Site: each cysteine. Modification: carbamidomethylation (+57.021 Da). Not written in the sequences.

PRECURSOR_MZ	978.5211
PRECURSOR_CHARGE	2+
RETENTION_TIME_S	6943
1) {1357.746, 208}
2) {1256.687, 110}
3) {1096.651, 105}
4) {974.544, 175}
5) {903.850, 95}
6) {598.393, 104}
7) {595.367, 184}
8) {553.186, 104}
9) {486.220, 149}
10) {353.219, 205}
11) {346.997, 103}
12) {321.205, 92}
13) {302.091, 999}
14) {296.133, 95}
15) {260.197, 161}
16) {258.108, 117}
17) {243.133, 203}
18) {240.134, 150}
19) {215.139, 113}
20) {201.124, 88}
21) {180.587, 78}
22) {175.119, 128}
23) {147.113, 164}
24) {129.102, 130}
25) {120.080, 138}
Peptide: DLQELTCFQLLHALVR 90%
Monoisotopic mass: 1955.0299 Da
Error: -1.1 ppm
Share of listed intensity explained: 26%
Measured neutral mass: 1955.028 Da
Assigned peaks:
immonium F 120.080
y1 175.119
a2 201.124
b4 486.220
y5 595.367
y9 1096.651
y10 1256.687
y11 1357.746

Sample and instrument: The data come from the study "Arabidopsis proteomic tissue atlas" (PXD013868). The analysed material came from Arabidopsis thaliana. Proteins were subjected to digestion with trypsin. Mass spectrometer Q Exactive HF, fragmentation HCD.